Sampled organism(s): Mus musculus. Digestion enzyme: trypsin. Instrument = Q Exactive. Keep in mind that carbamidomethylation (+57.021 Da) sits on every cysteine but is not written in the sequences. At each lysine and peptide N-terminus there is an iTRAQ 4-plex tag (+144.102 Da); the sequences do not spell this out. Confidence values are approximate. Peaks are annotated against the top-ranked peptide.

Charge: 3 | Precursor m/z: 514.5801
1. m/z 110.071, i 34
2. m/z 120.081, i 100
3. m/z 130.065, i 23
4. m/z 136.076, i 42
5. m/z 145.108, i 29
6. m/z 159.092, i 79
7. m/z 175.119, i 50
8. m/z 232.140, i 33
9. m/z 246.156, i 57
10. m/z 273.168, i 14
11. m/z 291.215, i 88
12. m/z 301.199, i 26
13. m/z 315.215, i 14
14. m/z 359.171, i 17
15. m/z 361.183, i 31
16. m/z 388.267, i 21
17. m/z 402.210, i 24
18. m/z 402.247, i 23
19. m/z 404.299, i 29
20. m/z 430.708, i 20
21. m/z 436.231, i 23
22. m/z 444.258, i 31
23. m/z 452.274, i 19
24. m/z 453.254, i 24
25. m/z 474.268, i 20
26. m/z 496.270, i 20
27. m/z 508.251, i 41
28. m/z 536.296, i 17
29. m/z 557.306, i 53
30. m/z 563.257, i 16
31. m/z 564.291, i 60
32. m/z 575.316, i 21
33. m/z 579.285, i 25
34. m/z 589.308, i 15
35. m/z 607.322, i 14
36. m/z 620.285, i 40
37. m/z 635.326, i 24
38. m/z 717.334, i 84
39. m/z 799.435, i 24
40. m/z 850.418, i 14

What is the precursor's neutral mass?
1540.718 Da, found by subtracting 1.00728 from the m/z and multiplying the difference by 3.

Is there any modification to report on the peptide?
No, there is none to report.

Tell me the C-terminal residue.
Arginine, i.e. R.

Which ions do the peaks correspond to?
175.119  y1
563.257  y4
620.285  y5
717.334  y6
359.171  y6++
232.140  b1
436.231  b3
564.291  b4
536.296  a4
120.081  imm. F
145.108  tag ion

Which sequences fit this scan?
- SFGQFNPGCVER, almost certain

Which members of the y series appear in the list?
y1, y4, y5 and y6.